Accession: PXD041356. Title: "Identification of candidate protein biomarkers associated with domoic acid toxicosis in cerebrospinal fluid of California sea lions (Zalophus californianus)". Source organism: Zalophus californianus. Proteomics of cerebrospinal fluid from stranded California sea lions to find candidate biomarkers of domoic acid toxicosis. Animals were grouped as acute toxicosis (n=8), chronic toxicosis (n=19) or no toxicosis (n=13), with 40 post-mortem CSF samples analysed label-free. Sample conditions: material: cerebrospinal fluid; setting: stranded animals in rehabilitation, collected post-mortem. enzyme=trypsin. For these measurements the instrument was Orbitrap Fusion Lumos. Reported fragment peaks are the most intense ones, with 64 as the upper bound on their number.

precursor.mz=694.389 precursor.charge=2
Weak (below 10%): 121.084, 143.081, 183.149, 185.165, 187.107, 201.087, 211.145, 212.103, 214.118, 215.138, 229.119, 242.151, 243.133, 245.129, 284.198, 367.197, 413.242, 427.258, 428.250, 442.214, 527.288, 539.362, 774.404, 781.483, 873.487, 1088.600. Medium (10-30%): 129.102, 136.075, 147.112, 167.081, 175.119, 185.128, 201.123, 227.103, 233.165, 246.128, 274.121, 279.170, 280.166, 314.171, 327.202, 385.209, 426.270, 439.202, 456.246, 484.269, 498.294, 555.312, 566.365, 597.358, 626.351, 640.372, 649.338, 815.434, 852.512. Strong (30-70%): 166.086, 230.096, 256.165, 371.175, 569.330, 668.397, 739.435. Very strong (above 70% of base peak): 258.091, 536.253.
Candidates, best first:
1. AALAELVALPC[Carbamidomethyl]LF [0.99]
PTMs: carbamidomethylation on C11; Elemental formula: C65H106N14O17S; Intensity explained: 45%; From protein: Neurocan core protein (NCAN, A0A6J2C5Y8); Protein positions: 53-65; Taxon: Zalophus californianus; Specificity: one end was not made by the enzyme; Order not shown by the fragments: none
Annotation: 143.081 b2, 166.086 y1, 256.165 b3, 279.170 y2, 284.198 int(LVA), 314.171 int(LAE), 327.202 b4, 371.175 int(LPC[Carbamidomethyl]), 385.209 int(ALAE), 413.242 int(AELV), 427.258 int(LAEL), 428.250 a5, 439.202 y3, 442.214 int(ALPC[Carbamidomethyl]), 456.246 b5, 536.253 y4, 569.330 b6, 649.338 y5, 668.397 b7, 739.435 b8, 852.512 b9